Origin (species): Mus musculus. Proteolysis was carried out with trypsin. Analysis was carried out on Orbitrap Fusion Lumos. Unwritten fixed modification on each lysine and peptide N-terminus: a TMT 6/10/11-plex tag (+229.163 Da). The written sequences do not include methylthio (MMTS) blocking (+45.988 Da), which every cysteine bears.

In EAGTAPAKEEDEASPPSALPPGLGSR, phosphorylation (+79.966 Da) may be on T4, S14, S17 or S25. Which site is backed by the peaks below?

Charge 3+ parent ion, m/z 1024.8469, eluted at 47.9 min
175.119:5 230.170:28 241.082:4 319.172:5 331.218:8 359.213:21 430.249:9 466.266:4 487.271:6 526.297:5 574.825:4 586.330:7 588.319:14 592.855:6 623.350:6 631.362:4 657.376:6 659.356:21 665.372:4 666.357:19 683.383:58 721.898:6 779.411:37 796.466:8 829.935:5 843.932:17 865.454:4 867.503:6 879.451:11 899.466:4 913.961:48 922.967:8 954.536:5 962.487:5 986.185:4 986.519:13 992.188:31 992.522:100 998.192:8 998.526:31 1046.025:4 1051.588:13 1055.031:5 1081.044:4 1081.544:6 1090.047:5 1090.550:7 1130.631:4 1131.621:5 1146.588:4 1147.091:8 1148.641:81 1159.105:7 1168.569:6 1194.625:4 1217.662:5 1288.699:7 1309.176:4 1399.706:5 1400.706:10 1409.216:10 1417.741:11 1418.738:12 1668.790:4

Position of the modification: S14. Written out: EAGTAPAKEEDEAS[Phospho]PPSALPPGLGSR. y11^2+ at 526.297, y11 at 1051.588 and y12 at 1148.641 can be matched with the modification on S14, but not with it on S17. S14, not T4, is consistent with b5 at 659.356, b11^2+ at 779.411 and b12^2+ at 843.932. A fit to y7 at 683.383, y11 at 1051.588 and y12 at 1148.641 is obtained with S14 and not with S25.

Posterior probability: 99%
Peak labels: [(175.119, "y1"), (230.170, "intact tag"), (319.172, "y3"), (331.218, "a1"), (359.213, "b1"), (430.249, "b2"), (466.266, "int(PPSAL)"), (487.271, "b3"), (526.297, "y11^2+"), (574.825, "y12^2+"), (586.330, "y6"), (588.319, "b4"), (592.855, "b8^2+"), (631.362, "a5"), (657.376, "b9^2+"), (659.356, "b5"), (665.372, "y7-H2O"), (666.357, "y7-NH3"), (683.383, "y7"), (721.898, "b10^2+"), (779.411, "b11^2+"), (796.466, "y8"), (843.932, "b12^2+"), (867.503, "y9"), (879.451, "b13^2+"), (899.466, "int(PAKEED)"), (913.961, "b14-H3PO4^2+"), (954.536, "y10"), (962.487, "b15-H3PO4^2+"), (992.188, "p-H3PO4^3+"), (992.522, "p-H3PO4^3+ isotope"), (1051.588, "y11"), (1090.047, "b18-H3PO4^2+"), (1090.550, "b18-H3PO4^2+ isotope"), (1130.631, "y12-H2O"), (1131.621, "y12-NH3"), (1146.588, "b19-H3PO4^2+"), (1147.091, "b19-H3PO4^2+ isotope"), (1148.641, "y12"), (1217.662, "y13-H3PO4"), (1288.699, "y14-H3PO4"), (1417.741, "y15-H3PO4"), (1418.738, "y15-H3PO4 isotope")]